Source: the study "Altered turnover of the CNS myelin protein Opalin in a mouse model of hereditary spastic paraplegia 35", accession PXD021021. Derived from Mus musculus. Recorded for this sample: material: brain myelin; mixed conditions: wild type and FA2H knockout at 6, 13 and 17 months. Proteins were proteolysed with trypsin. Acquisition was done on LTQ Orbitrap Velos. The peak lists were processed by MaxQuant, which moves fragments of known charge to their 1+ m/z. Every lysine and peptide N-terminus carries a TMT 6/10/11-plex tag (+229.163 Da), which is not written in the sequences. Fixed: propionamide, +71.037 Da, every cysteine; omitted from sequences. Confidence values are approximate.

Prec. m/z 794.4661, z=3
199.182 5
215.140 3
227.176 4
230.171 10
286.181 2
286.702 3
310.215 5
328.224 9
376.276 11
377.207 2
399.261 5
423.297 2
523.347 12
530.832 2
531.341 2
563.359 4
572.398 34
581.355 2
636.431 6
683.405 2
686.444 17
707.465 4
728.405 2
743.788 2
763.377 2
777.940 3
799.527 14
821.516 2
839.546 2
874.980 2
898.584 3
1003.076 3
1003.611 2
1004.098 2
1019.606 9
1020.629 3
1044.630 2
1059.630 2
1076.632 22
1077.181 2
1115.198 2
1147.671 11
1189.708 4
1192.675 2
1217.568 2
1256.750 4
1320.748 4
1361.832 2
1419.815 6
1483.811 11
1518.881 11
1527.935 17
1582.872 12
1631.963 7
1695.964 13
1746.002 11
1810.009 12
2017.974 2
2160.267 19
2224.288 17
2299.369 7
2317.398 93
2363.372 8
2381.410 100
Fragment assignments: y1 +K = 376.276; y3 +PV = 572.398; y3++ = 286.702; y4 +N = 686.444; y5 +L = 799.527; y6 +V = 898.584; y7++ +Y = 531.341; b1 +M(ox) = 377.207; b6++ = 530.832; b7 +E = 1189.708; b8 +M = 1320.748; b9 +Y = 1483.811; b10 +V = 1582.872; b11 +L = 1695.964; b12 +N = 1810.009; y7-NH3 = 1044.630; b8-CH4SO = 1256.750; b9-CH4SO = 1419.815; b10-CH4SO = 1518.881; b11-CH4SO = 1631.963; b12-CH4SO = 1746.002; prec = 2381.410; whole tag = 230.171
Sequence: M(ox)GVGKLEMYVLNPVK
Probability correct: 99%
Lower-ranked matches: none close
PTMs: oxidation on M1
Elemental formula: C100[13C]12H188N21[15N]3O27S2
Monoisotopic mass: 2380.3831 Da
Precursor error: -2.8 ppm
Share of listed intensity explained: 49%
Protein's organism: Mus musculus
Order taken from the database: G2-L6, P13-V14